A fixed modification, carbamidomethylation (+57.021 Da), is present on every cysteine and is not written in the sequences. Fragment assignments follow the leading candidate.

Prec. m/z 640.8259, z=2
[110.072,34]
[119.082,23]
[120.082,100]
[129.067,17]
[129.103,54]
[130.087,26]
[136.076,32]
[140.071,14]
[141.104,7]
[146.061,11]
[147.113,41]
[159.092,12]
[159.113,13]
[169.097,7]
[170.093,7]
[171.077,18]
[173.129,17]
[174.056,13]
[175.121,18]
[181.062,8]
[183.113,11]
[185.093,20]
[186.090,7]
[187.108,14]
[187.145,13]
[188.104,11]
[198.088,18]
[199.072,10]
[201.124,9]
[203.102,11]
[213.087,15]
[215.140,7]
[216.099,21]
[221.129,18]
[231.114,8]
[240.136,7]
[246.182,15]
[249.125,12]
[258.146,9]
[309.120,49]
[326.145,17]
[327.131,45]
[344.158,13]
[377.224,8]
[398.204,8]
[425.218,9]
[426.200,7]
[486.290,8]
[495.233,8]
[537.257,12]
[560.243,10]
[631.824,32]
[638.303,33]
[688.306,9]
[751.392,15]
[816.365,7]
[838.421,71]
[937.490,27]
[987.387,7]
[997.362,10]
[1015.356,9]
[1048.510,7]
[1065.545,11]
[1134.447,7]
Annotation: y7+ = 838.42 | y1-H2O+ = 129.10 | b3-NH3+ = 327.13 | y1+ = 147.11 | y5+ = 638.30 | precursor-H2O++ = 631.82 | y8+ = 937.49 | y1-NH3+ = 130.09 | b2+ = 216.10 | b2-H2O+ = 198.09 | b3-H2O+ = 326.15 | y2+ = 246.18 | y6+ = 751.39 | b3+ = 344.16 | y4+ = 537.26 | y9+ = 1065.55 | a2+ = 188.10 | b2-NH3+ = 199.07 | b4-H2O+ = 425.22 | y3+ = 377.22 | b4-NH3+ = 426.20
Candidate: QSQVSITCMVK (confidence 99%)
Modifications: only the fixed ones
Calculated mass: 1279.6264 Da
Precursor error: +8.4 ppm
Matched intensity: 43%
Cleavages seen: 9 of 10
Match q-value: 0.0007
Observed mass: 1279.637 Da

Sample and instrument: Derived from Homo sapiens. Enzymatic digestion was performed using trypsin. Instrument = Q Exactive; fragmentation = HCD.